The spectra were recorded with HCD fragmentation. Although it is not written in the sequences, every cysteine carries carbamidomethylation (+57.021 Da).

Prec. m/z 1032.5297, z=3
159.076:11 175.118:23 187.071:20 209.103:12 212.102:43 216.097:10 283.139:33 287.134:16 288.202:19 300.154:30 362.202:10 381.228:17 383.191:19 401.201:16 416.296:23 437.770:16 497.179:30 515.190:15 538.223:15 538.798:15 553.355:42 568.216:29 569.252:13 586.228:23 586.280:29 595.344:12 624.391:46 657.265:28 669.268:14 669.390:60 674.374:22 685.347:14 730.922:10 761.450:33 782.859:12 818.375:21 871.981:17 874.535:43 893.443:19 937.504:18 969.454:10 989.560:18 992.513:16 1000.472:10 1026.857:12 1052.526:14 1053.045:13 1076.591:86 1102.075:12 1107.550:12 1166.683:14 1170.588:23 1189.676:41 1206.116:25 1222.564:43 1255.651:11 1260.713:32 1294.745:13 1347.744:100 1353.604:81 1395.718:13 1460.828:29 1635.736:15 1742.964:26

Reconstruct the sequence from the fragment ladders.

The precursor m/z of 1032.5297 at charge 3+ translates to a neutral mass of 3094.567 Da.

y series (read from the C-terminus; start 19.018, water plus a proton):
y1 175.118: +156.100 = R
y2 288.202: +113.084 = L/I
y3 416.296: +128.094 = K
y4 553.355: +137.059 = H
y5 624.391: +71.036 = A
y6 761.450: +137.059 = H
y7 874.535: +113.085 = L/I
y8 989.560: +115.025 = D
y9 1076.591: +87.031 = S
y10 1189.676: +113.085 = L/I
y11 1260.713: +71.037 = A
y12 1347.744: +87.031 = S
y13 1460.828: +113.084 = L/I
y 1742.964: +282.136 = a gap, left open
The gap from the last y ion to the whole peptide (MH+) is 1352.61, which corresponds to a gap, left open

b ladder, read from the N-terminal end, beginning with a proton (1.007):
b 187.071: +186.064 = a mass that would fit W, or A + D, or E + G
b 300.154: +113.083 = L/I
b 401.201: +101.047 = T
b 586.280: +185.079 = a mass that would fit A + N, or G + Q
b 685.347: +99.067 = V
b 893.443: +208.096 = a mass that would fit A + H
b 992.513: +99.070 = V
b 1222.564: +230.051 = maybe D + D
b 1353.604: +131.040 = M
b 1635.736: +282.132 = a gap, left open

Partial sequence: {186.064}LT{185.079}V{208.096}V{230.051}M{282.132}LSALSDLHAHKLR. I and L are not distinguished.

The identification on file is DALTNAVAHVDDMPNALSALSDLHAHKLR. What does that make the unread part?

DA accounts for the 186.064 gap (calc. 186.064).
NA accounts for the 185.079 gap (calc. 185.080).
AH accounts for the 208.096 gap (calc. 208.096).
DD accounts for the 230.051 gap (calc. 230.054).
PNA accounts for the 282.132 gap (calc. 282.133).
Total: 3094.562 Da calculated, 3094.567 Da from the precursor.

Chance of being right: 0.99
Annotation: 175.118: y1 | 288.202: y2 | 416.296: y3 | 553.355: y4 | 624.391: y5 | 761.450: y6 | 381.228: y6++ | 874.535: y7 | 437.770: y7++ | 989.560: y8 | 1076.591: y9 | 538.798: y9++ | 1189.676: y10 | 595.344: y10++ | 1260.713: y11 | 1347.744: y12 | 674.374: y12++ | 1460.828: y13 | 730.922: y13++ | 1742.964: y16 | 871.981: y16++ | 937.504: y17++ | 1052.526: y19++ | 1170.588: y21++ | 1206.116: y22++ | 1255.651: y23++ | 187.071: b2 | 300.154: b3 | 401.201: b4 | 586.280: b6 | 685.347: b7 | 893.443: b9 | 992.513: b10 | 1222.564: b12 | 1353.604: b13 | 782.859: b15++ | 1635.736: b16 | 818.375: b16++ | 383.191: b4-H2O | 569.252: b6-NH3 | 159.076: a2 | 1026.857: parent-NH3+++ | 209.103: AH internal | 212.102: PN internal | 216.097: TN internal | 283.139: PNA internal | 287.134: TNA internal